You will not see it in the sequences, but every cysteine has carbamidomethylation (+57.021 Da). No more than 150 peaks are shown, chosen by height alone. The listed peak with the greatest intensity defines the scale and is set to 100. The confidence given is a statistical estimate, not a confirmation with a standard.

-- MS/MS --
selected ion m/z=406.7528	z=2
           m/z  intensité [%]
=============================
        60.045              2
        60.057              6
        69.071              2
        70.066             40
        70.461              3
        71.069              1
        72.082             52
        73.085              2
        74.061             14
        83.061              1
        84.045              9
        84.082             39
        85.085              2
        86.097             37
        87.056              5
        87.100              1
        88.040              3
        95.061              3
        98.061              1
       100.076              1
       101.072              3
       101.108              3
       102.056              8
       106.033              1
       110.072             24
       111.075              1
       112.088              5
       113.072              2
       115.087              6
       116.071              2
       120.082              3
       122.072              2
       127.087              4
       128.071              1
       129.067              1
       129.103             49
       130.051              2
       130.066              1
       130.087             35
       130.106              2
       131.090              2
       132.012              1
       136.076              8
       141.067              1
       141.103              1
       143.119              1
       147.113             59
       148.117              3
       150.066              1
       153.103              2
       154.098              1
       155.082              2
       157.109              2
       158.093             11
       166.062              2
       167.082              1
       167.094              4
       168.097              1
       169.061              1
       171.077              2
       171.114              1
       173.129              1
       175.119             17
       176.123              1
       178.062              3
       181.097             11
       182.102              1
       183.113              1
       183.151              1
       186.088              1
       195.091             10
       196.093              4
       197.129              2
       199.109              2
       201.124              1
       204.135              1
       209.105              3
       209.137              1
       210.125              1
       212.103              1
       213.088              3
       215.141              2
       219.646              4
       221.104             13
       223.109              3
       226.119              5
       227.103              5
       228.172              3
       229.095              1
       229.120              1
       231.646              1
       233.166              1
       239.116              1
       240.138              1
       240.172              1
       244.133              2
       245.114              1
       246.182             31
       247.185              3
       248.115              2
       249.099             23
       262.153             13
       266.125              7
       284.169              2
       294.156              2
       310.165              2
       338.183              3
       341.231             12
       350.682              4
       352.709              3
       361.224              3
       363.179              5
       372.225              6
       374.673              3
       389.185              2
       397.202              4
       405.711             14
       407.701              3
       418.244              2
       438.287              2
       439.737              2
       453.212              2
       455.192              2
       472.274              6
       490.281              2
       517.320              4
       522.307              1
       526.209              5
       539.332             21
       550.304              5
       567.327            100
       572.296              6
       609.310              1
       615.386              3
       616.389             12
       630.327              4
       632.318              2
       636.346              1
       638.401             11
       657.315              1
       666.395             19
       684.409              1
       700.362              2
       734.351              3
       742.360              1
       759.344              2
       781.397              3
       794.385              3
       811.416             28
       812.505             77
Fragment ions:
147.11  y1
246.18  y2
472.27  y4
341.23  b3
438.29  b4
219.65  b4++
567.33  b5
284.17  b5++
666.40  b6
129.10  y1-H2O
130.09  y1-NH3
228.17  y2-H2O
550.30  b5-NH3
539.33  a5
638.40  a6
812.51  precursor
199.11  internal-PE-CO
201.12  internal-EV-CO
227.10  internal-PE
229.12  internal-EV
70.07  imm P
72.08  imm V
84.05  imm E-H2O
84.08  imm K-NH3
86.10  imm L/I
101.11  imm K
102.06  imm E
112.09  imm R-NH3
71.07  imm P M+1
73.09  imm V M+1
85.09  imm K-NH3 M+1
87.10  imm L/I M+1
131.09  y1-NH3 M+1
148.12  y1 M+1
247.19  y2 M+1
Leading candidate: RLAPEVK (prob. 0.50)
Observed mass: 811.491 Da

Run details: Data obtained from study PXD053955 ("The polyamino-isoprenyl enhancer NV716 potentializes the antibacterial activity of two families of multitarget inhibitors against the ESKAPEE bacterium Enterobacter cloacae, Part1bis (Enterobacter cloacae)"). The analysed material came from Enterobacter cloacae. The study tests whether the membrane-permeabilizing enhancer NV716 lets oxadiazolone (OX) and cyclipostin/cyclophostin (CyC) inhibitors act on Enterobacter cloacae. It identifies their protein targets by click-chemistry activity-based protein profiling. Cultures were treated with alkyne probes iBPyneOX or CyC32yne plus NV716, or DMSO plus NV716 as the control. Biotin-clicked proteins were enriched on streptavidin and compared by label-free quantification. Conditions of this sample: strain: ATCC 23355; material: cell lysate; extract: streptavidin enrichment of click-labelled proteins. Protease: trypsin. Instrument of acquisition: Q Exactive Plus. These are deconvoluted peaks, so an ion of higher charge, the precursor included, can appear at its 1+ m/z.